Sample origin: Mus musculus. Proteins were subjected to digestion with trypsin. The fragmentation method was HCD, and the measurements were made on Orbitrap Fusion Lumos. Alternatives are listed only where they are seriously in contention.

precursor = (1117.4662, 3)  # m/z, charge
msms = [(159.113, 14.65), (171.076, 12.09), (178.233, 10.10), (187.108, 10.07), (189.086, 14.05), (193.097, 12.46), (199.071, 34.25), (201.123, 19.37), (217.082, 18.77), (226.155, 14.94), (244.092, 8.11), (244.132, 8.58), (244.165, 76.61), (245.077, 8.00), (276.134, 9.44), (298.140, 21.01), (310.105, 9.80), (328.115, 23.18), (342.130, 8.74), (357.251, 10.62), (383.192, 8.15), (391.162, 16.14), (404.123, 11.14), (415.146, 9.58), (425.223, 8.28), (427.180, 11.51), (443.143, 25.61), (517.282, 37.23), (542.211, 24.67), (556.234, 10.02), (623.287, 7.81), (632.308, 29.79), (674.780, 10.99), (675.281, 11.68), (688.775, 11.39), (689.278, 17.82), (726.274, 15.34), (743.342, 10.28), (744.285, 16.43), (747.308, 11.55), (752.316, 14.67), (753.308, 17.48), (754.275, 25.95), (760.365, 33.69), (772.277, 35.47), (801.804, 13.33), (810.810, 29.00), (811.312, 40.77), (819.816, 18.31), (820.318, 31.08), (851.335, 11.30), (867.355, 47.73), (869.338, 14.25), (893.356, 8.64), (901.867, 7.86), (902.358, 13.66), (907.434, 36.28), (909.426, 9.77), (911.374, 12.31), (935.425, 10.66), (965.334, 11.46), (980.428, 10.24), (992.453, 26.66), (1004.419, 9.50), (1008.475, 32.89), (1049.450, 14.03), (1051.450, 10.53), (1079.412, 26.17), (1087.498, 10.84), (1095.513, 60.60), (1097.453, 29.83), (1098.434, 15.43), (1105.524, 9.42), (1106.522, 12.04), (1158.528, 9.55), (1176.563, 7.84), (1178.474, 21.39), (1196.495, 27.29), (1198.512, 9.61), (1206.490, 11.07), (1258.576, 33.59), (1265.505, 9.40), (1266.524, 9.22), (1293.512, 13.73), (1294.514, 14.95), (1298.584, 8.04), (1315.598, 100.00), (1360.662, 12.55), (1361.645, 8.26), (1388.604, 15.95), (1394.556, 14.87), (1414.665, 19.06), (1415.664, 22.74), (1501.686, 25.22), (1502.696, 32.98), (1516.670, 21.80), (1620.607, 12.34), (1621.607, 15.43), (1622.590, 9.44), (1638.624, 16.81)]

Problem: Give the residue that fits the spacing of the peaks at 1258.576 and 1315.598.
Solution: The distance between the peaks is 57.022, which fits the residue mass of glycine (G), 57.021.

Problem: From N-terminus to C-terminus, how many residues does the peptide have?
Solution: Residue count: 29.

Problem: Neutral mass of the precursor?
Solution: 3349.377 Da, found by subtracting 1.00728 from the m/z and multiplying the difference by 3.

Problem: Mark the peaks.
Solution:
| m/z | ion |
|---|---|
| 244.165 | y2 |
| 357.251 | y3 |
| 517.282 | y4 |
| 632.308 | y5 |
| 760.365 | y6 |
| 907.434 | y7 |
| 1008.475 | y8 |
| 1095.513 | y9 |
| 1258.576 | y10 |
| 1315.598 | y11 |
| 1414.665 | y12 |
| 1501.686 | y13 |
| 217.082 | b2 |
| 772.277 | b7 |
| 1196.495 | b11 |
| 226.155 | y2-H2O |
| 743.342 | y6-NH3 |
| 199.071 | b2-H2O |
| 328.115 | b3-H2O |
| 415.146 | b4-H2O |
| 1079.412 | b10-H2O |
| 1178.474 | b11-H2O |
| 1265.505 | b12-H3PO4 |
| 1394.556 | b13-H3PO4 |
| 1638.624 | b15-H3PO4 |
| 819.816 | b15-H3PO4²⁺ |
| 189.086 | a2 |
| 159.113 | internal SV-CO |
| 187.108 | internal SV |
| 201.123 | internal IS |
| 244.092 | internal QD |
| 245.077 | internal ED |
| 276.134 | internal FQ |
| 391.162 | internal FQD |
| 404.123 | internal QDC[+57.0215] |
| 425.223 | internal PPMV |
| 820.318 | b15-H3PO4²⁺ 13C |
| 1415.664 | y12 13C |
| 1502.696 | y13 13C |

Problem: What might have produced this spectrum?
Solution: ESESSDHPPMVS[+79.9663]EEDISVGYSTFQDC[+57.0215]LPK - 0.95

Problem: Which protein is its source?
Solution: Ankyrin-2 (Ank2, Q8C8R3), residues 3653 to 3681.

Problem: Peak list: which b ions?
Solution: b2, b7 and b11.

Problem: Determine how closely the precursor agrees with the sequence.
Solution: The theoretical value, m/z 1117.4633, yields a relative error of +2.6 ppm.

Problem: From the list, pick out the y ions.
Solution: y2, y3, y4, y5, y6, y7, y8, y9, y10, y11, y12 and y13.